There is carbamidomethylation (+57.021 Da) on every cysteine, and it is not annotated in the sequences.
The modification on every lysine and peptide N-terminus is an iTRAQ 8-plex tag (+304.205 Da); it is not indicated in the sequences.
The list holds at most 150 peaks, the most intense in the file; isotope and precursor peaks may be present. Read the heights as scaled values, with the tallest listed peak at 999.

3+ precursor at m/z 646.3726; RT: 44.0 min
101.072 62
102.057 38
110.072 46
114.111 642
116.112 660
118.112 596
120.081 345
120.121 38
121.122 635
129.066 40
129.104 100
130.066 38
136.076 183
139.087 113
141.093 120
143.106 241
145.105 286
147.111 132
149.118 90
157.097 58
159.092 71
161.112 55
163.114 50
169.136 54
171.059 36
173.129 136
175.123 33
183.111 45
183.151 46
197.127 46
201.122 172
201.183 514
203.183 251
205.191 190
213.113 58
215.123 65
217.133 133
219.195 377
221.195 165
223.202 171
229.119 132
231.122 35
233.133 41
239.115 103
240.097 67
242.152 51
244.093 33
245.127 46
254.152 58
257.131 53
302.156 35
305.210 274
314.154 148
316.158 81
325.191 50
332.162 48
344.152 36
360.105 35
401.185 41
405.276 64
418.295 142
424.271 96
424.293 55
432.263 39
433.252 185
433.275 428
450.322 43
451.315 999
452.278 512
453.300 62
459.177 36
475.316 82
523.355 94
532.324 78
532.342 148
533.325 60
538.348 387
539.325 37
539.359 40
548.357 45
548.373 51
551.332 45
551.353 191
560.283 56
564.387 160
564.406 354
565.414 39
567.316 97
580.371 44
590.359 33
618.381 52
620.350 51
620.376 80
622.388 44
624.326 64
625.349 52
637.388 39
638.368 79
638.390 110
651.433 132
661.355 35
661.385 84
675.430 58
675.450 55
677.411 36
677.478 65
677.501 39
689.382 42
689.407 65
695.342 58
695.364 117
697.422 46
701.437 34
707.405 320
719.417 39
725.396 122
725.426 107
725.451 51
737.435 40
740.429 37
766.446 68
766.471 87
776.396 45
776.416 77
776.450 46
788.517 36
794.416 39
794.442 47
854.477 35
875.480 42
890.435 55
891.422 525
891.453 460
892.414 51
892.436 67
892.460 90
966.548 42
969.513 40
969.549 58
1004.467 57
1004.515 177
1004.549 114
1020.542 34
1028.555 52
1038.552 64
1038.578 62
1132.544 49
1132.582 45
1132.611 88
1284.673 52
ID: QVEDDIQQLLK
P(correct): 99%
Modifications: only the fixed ones
Precursor mass error: -6.8 ppm
Bonds covered: 10 of 10
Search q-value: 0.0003
Neutral mass: 1936.096 Da
Residues whose order the peaks leave open: none
Peak assignments: 101.072 is imm Q, 102.057 is imm E, 114.111 is tag reporter, 116.112 is tag reporter, 118.112 is tag reporter, 120.121 is tag reporter, 121.122 is tag reporter, 360.105 is EDD internal, 405.276 is a1, 433.275 is b1, 451.315 is y1, 459.177 is VEDD internal, 532.342 is b2, 564.406 is y2, 565.414 is y2 13C, 661.385 is b3, 677.478 is y3, 776.416 is b4, 788.517 is y4-NH3, 891.422 is b5, 1004.515 is b6, 1132.582 is b7

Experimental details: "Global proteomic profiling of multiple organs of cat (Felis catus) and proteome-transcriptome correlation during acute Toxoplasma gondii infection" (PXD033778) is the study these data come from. Biological source: Felis catus. Sample details: time: 7 days post-infection. The protease here was trypsin. The measurements were made on TripleTOF 5600.